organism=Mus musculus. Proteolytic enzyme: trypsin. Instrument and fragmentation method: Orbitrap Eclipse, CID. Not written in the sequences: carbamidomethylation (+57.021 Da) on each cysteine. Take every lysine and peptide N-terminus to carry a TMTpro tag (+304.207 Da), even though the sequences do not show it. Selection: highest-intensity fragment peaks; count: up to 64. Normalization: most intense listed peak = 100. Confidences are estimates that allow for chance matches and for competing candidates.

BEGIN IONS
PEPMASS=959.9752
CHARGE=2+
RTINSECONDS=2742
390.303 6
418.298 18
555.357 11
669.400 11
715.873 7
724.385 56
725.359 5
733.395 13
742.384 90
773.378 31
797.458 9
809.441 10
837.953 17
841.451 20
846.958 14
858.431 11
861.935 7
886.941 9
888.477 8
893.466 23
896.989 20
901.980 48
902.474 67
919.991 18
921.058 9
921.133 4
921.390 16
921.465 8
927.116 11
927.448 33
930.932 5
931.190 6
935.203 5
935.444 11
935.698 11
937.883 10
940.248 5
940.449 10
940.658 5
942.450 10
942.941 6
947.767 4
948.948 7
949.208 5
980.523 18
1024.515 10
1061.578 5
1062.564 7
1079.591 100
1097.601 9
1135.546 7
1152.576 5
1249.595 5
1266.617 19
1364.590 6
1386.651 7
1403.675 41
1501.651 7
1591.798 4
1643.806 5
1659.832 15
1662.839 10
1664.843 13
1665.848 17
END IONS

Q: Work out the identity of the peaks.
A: 742.384 [y7], 841.451 [y8], 1364.590 [y12], 1501.651 [y13], 418.298 [b1], 555.357 [b2], 669.400 [b3], 797.458 [b4], 773.378 [b10^2], 858.431 [b12^2], 886.941 [b13^2], 725.359 [y7-NH3], 1024.515 [y10-H3PO4], 1152.576 [y11-H3PO4], 1266.617 [y12-H3PO4], 1403.675 [y13-H3PO4], 980.523 [b6-H3PO4], 1079.591 [b7-H3PO4], 809.441 [b12-H3PO4^2], 837.953 [b13-H3PO4^2], 390.303 [a1]

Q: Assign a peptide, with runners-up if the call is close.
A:
1) LHNQNS[Phospho]VPRDGLGQ (99%)

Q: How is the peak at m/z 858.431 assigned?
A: The peak at m/z 858.431 comes from b12^2, that is, the first 12 residues (LHNQNSVPRDGL), charge 2+.

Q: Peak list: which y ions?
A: y7, y8, y12 and y13.